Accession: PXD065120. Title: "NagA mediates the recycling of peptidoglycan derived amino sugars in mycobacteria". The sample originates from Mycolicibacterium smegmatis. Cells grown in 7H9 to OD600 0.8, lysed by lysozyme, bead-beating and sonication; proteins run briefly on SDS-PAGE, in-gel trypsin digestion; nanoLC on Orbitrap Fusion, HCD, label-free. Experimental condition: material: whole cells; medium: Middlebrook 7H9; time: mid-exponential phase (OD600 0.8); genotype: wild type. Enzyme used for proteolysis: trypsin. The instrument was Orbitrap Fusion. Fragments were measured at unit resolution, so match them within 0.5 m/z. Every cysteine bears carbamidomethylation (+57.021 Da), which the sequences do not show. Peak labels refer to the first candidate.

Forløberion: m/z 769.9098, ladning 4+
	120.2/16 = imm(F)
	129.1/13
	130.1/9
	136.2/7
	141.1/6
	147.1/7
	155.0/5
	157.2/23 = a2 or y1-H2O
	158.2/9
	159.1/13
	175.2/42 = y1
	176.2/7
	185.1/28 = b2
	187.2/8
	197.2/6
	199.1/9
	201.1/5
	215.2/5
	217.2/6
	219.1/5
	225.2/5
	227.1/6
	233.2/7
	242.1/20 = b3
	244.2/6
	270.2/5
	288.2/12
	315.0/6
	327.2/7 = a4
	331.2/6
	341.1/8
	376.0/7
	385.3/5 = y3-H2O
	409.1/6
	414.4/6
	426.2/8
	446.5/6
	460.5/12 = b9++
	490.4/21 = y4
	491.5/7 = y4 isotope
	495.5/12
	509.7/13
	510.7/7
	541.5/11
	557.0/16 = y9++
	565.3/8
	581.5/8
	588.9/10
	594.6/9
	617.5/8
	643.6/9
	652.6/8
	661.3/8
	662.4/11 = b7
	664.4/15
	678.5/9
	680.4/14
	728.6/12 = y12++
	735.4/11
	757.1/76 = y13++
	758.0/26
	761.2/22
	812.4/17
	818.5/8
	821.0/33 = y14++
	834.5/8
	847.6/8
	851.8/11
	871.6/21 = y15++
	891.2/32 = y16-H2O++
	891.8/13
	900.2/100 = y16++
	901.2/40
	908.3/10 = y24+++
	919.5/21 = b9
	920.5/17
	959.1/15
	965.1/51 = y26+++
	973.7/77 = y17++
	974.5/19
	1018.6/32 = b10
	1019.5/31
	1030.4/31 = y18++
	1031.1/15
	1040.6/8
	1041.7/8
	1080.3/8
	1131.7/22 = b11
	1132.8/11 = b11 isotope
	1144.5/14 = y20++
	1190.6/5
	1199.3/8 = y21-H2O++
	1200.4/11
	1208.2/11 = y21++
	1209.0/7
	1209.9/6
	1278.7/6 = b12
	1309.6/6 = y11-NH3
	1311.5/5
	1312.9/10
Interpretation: LAGLVAHQEVLFGTQGETLTIRHDSLDR
Probability correct: 0.99
Modifications: none
Mass error: -0.0 ppm
Intensity explained: 53%
Organism: Mycolicibacterium smegmatis
Stretches of unproven order: L1-A2, V5-H7, E17-L19, T20-D24, S25-D27